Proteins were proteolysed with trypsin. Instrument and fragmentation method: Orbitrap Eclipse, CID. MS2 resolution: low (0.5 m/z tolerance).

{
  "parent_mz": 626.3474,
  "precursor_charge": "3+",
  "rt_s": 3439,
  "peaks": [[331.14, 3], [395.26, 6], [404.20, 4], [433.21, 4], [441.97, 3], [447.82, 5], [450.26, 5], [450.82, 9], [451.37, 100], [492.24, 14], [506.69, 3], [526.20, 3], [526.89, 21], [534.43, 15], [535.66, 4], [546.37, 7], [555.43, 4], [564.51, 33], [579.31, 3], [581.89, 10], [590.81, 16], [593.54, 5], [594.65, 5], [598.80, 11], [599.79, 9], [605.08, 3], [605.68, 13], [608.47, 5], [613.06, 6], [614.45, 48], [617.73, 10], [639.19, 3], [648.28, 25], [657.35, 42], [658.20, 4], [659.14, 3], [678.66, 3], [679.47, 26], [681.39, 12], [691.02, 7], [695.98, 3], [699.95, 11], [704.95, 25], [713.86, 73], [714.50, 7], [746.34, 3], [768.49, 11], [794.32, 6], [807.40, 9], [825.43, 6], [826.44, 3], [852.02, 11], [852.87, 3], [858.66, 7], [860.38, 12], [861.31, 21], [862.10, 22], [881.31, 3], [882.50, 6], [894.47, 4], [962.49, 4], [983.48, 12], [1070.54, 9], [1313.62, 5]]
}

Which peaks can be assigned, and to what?
441.97 b6++ | 447.82 y5++ | 451.37 y1+ | 492.24 b7++ | 526.89 y7++ or b8-H2O++ | 534.43 b2+ | 555.43 y8++ | 564.51 y2+ | 598.80 y9++ | 648.28 b10-H2O++ | 657.35 b10++ | 679.47 y3+ | 681.39 b3+ | 704.95 b11-H2O++ | 713.86 b11++ | 768.49 b4+ | 807.40 y4+ or b5-H2O+ | 825.43 b5+ | 826.44 b5+ iso1 | 882.50 b6+ | 894.47 y5+ | 983.48 b7+ | 1070.54 b8+ | 1313.62 b10+

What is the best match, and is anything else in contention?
{"[+304.2071]-QTFSGGTSQDIK[+304.2071]": "99%"}